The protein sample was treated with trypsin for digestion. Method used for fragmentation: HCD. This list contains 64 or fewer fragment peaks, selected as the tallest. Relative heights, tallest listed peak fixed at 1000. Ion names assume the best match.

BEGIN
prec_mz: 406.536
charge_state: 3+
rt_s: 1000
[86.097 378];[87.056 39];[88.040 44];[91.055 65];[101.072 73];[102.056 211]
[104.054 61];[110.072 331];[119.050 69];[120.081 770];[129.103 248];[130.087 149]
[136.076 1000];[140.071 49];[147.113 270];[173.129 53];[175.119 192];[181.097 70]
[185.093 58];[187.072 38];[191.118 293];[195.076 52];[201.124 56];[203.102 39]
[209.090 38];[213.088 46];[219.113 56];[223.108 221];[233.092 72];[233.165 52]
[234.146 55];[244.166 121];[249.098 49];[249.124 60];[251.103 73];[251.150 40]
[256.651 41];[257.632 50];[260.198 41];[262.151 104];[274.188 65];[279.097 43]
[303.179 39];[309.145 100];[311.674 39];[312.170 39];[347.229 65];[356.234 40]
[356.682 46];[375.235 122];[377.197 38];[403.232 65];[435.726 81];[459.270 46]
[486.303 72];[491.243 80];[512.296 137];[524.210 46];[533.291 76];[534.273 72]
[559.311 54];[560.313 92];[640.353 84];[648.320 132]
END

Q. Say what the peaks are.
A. 175.119 y1+ +R | 262.151 y2+ +S | 375.235 y3+ +L | 512.296 y4+ +H | 256.651 y4++ | 640.353 y5+ +Q | 435.726 y7++ +TE | 219.113 b2+ +AF | 311.674 y5-H2O++ | 312.170 y5-NH3++ | 491.243 y8-H2O++ | 191.118 a2+ | 86.097 L/I immonium | 101.072 Q immonium | 102.056 E immonium | 110.072 H immonium | 120.081 F immonium

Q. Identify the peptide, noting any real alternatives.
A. AFETEQHLSR (prob. 99%)

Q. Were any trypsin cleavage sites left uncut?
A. Missed cleavages: none.